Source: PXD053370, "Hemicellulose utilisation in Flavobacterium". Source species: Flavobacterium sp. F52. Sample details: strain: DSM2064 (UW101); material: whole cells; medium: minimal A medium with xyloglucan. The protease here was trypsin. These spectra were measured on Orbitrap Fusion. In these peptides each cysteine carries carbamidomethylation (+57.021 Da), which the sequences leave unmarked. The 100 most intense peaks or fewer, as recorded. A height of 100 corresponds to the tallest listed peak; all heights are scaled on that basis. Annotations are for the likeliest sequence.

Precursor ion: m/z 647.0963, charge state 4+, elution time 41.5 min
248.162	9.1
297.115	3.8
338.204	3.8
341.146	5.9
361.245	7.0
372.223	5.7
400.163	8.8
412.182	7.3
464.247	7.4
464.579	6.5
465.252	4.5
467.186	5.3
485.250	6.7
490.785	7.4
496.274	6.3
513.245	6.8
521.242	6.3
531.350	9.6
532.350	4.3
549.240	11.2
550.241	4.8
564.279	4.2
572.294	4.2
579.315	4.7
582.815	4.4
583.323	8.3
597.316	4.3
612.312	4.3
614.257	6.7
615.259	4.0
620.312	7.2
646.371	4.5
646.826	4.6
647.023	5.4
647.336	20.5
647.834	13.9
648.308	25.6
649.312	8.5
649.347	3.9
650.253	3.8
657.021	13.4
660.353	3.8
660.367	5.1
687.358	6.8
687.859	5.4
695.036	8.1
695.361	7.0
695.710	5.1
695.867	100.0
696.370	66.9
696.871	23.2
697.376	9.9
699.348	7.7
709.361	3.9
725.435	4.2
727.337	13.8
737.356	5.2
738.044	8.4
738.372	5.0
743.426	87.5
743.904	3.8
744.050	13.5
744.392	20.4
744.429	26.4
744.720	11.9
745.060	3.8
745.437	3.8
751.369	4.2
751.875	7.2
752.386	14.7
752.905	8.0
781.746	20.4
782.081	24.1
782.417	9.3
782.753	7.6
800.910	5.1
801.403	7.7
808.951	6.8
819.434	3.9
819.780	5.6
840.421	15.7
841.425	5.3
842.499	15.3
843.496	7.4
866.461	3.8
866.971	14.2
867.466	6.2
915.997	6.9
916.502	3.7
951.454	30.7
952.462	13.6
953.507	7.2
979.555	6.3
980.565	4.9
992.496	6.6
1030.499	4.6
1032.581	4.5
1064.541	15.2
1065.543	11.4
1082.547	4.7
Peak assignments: 248.16 (y2) | 338.20 (b3-H2O) | 341.15 (int PEN) | 361.25 (y3) | 372.22 (y7++) | 400.16 (int FDH) | 412.18 (int PENA) | 464.25 (y13+++) | 464.58 (y13+++ M+1) | 467.19 (int DHVD) | 496.27 (int PDGLL) | 513.25 (int LFDH) | 531.35 (y5) | 532.35 (y5 M+1) | 549.24 (int PENAH) | 550.24 (int PENAH M+1) | 582.82 (y11++) | 648.31 (int PENAHV) | 649.31 (int PENAHV M+1) | 687.36 (y13-NH3++) | 687.86 (y13-NH3++ M+1) | 695.04 (y19+++) | 695.87 (y13++) | 696.37 (y13++ M+1) | 696.87 (y13++ M+2) | 697.38 (y13++ M+3) | 737.36 (b6-H2O) | 743.43 (y7) | 743.90 (y14-NH3++) | 744.05 (y20+++) | 781.75 (y21+++) | 782.08 (y21+++ M+1) | 782.42 (y21+++ M+2) | 782.75 (y21+++ M+3) | 808.95 (y15++) | 819.43 (y22+++) | 842.50 (y8) | 843.50 (y8 M+1) | 866.46 (y16++) | 916.00 (y17++) | 916.50 (y17++ M+1) | 951.45 (b8-H2O) | 952.46 (b8-H2O M+1) | 979.56 (y9) | 980.57 (y9 M+1) | 1032.58 (y10-H2O) | 1064.54 (b9-H2O) | 1065.54 (b9-H2O M+1) | 1082.55 (b9)
First choice: ELLFDHVDILPENAHVPDGLLTK [99%]
Modified residues: none; Share of listed intensity explained: 64%; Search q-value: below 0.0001; Residues the ladder does not order: D5-H6, P11-E12, N13-A14, P17-D18, G19-L20, T22-K23